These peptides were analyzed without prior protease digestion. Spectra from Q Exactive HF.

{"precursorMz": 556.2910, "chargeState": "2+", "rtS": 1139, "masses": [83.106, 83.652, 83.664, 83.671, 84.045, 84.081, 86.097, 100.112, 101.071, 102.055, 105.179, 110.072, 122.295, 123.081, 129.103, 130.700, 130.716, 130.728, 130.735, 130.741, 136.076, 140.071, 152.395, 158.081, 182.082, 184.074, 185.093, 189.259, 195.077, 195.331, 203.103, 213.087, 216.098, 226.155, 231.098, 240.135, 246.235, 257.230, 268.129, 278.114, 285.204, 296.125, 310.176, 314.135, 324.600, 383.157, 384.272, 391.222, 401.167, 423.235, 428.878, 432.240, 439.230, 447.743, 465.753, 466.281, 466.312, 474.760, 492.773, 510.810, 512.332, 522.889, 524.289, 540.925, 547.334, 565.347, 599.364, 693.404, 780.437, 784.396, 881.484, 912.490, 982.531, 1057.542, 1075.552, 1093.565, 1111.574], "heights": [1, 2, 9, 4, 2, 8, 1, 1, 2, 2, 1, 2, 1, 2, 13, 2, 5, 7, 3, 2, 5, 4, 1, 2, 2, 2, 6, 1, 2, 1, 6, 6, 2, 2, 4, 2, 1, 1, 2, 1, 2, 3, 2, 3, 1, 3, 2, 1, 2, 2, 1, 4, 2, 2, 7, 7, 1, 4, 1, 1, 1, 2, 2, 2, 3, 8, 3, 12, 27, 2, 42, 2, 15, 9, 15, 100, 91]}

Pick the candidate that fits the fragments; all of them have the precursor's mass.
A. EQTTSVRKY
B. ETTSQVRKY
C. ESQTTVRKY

The answer is B, ETTSQVRKY. b and y ions matched to peaks: 6 for A, 10 for B and 6 for C.

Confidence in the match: almost certain, 99%
Matched peaks: {"prec": 1111.574, "y7": 881.484, "y6": 780.437, "y8": 982.531, "y5": 693.404, "y4": 565.347, "Imm-K-NH3": 84.081, "y3": 466.281, "b8(2+)": 465.753, "b2-H2O": 213.087, "a2": 203.103, "Imm-Y": 136.076, "y7-H2O(2+)": 432.240, "b2": 231.098, "b3-H2O": 314.135, "y4-H2O": 547.334, "b7-H2O": 784.396, "int VRK": 384.272, "b8-H2O": 912.490, "y1": 182.082, "a1": 102.055, "y2": 310.176, "b4-H2O": 401.167, "Imm-E-H2O": 84.045, "Imm-Q": 101.071, "int QVRK": 512.332}